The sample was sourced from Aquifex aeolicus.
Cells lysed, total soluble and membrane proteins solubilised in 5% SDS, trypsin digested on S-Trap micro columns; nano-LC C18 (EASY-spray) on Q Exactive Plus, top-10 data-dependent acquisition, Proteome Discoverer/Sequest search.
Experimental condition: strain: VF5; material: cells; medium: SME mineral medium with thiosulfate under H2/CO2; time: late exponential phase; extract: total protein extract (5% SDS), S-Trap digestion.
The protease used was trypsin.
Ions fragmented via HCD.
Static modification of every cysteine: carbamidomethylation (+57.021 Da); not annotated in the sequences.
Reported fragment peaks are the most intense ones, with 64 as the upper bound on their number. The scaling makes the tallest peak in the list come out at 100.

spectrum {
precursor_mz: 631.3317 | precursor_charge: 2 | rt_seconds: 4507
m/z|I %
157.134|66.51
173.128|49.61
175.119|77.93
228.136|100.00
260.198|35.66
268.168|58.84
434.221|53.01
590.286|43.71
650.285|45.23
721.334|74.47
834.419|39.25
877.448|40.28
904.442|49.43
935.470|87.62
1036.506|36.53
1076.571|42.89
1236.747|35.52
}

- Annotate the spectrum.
  175.119 is y1, 228.136 is b3, 434.221 is y4, 650.285 is y6, 721.334 is y7, 834.419 is y8, 935.470 is y9

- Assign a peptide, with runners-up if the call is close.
  VGAVTIATN[Deamidated]MAGR
Confidence: 98%

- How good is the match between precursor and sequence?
  The deviation from the calculated m/z of 631.3321 is -0.6 ppm.

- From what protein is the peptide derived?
  Protein translocase subunit SecA (secA, O67718), residues 580 to 592.